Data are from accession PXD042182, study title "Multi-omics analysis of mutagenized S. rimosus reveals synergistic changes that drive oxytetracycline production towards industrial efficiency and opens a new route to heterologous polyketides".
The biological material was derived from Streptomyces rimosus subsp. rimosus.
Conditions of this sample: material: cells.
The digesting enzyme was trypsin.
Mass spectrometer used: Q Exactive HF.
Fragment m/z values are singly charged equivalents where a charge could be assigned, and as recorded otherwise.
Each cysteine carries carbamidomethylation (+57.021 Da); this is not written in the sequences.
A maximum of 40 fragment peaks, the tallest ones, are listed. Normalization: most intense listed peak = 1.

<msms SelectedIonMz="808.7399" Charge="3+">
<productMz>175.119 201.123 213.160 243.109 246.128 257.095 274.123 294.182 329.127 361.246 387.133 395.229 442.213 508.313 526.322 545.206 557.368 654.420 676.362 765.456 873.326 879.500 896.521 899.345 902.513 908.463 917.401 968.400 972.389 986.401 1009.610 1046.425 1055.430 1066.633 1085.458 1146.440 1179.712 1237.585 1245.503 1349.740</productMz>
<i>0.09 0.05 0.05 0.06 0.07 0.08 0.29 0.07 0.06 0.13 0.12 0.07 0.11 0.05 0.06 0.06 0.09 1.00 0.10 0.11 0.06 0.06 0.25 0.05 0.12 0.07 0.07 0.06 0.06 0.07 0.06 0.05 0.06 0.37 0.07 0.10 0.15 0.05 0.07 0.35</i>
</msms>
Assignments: y3 at 361.25; y5 at 557.37; y6 at 654.42; y8 at 896.52; y9 at 1009.61; y10 at 1066.63; y11 at 1179.71; b2 at 274.12; b4 at 442.21; b9 at 986.40; b10 at 1146.44; b11 at 1245.50; y7-NH3 at 765.46; y8-NH3 at 879.50; b9-H2O at 968.40; a2 at 246.13; internal-VT at 201.12; internal-VL at 213.16; internal-NQ at 243.11; internal-PPV at 294.18; internal-CPA at 329.13; internal-PCE at 387.13; internal-PPVT at 395.23; internal-PPVTI at 508.31; internal-PCESA at 545.21
Possible peptides:
- LCPAPCESACVLGINQPPVTIK, probability 0.99
Theoretical neutral mass: 2423.2011 Da | Bond coverage: 11 of 21 | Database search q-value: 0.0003 | Organism: Streptomyces rimosus | Stretches of unproven order: L1-C2, P3-A4, P5-A9, N15-Q16, P18-V19, T20-K22